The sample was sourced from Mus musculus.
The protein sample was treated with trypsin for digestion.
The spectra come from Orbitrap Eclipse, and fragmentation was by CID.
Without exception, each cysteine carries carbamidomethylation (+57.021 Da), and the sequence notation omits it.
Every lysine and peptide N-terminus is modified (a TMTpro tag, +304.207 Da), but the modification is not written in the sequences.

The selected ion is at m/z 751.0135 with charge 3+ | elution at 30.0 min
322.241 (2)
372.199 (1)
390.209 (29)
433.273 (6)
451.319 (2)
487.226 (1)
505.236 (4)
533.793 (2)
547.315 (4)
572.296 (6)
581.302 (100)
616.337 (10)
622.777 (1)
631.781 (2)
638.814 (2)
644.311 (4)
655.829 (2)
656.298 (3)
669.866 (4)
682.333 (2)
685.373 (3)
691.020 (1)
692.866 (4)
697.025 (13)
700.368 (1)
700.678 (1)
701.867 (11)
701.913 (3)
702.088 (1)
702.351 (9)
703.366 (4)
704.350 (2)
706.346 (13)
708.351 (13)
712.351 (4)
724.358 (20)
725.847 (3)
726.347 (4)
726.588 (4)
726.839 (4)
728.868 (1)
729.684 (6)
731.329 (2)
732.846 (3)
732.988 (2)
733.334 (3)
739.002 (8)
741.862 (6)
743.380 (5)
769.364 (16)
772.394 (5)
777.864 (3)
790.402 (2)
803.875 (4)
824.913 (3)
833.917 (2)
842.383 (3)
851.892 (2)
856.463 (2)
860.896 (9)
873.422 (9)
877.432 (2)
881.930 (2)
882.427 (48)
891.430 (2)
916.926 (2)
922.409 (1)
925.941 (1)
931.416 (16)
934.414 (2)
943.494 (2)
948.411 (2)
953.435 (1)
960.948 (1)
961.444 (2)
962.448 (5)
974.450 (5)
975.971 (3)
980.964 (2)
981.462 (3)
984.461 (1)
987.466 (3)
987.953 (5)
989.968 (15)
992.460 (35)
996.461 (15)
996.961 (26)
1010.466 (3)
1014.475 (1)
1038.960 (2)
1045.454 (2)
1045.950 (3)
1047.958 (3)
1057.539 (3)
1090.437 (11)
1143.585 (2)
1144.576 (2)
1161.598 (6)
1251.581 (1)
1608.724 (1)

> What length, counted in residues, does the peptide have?
Residues: 18.

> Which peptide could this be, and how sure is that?
QNS(ph)SSSDSGGSIVRDSQR [0.95]

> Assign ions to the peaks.
372.199 is y3-H2O, 390.209 is y3, 433.273 is b1, 487.226 is y4-H2O, 505.236 is y4, 547.315 is b2, 572.296 is y11-H2O^2+, 581.302 is y11^2+, 616.337 is b3-H3PO4, 638.814 is y12^2+, 644.311 is y5-NH3, 682.333 is y13^2+, 703.366 is b4-H3PO4, 725.847 is y14^2+, 726.347 is y14^2+ iso1, 743.380 is y6-NH3, 769.364 is y15^2+, 790.402 is b5-H3PO4, 803.875 is y16-H3PO4^2+, 824.913 is b14-H3PO4^2+, 856.463 is y7-NH3, 860.896 is y17-H3PO4^2+, 877.432 is b6-H3PO4, 882.427 is b15-H3PO4^2+, 922.409 is b15-H2O^2+, 925.941 is b16-H3PO4^2+, 931.416 is b15^2+, 943.494 is y8-NH3, 989.968 is b17-H3PO4^2+, 992.460 is b7-H3PO4, 1038.960 is b17^2+, 1057.539 is y10-NH3, 1090.437 is b7, 1143.585 is y11-H2O, 1144.576 is y11-NH3, 1161.598 is y11